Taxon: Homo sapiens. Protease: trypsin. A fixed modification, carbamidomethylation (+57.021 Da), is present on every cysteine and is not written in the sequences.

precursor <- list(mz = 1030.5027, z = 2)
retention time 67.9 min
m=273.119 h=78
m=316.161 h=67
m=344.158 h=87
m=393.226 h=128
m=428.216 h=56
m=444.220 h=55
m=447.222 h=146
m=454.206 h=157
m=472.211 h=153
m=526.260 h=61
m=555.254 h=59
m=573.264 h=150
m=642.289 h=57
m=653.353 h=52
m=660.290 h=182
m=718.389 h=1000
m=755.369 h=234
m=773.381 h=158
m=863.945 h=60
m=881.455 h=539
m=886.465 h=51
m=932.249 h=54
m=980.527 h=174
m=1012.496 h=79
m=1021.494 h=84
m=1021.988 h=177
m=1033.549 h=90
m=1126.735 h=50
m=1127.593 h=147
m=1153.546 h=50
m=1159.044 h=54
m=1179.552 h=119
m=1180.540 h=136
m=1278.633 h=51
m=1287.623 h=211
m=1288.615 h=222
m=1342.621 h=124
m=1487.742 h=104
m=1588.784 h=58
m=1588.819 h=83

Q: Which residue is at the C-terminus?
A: It is arginine (R).

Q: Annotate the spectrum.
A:
393.226  y3
718.389  y6
881.455  y7
980.527  y8
1127.593  y9
1287.623  y10
1487.742  y12
1588.784  y13
273.119  b4
344.158  b5
472.211  b7
573.264  b8
660.290  b9
773.381  b10
1179.552  b13
1342.621  b14
454.206  b7-H2O
555.254  b8-H2O
642.289  b9-H2O
755.369  b10-H2O
316.161  a5
444.220  a7
1021.494  parent-H2O(2+)
1021.988  parent-NH3(2+)
447.222  int. LDFA

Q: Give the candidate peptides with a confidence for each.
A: SGGAAGATSLCFVYPLDFAR (confidence 0.99)

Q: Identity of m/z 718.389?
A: m/z 718.389 is identified as y6, representing the last 6 residues (PLDFAR), charge 1+.

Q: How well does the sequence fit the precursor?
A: The calculated value is m/z 1030.4989, and the resulting error is +3.7 ppm.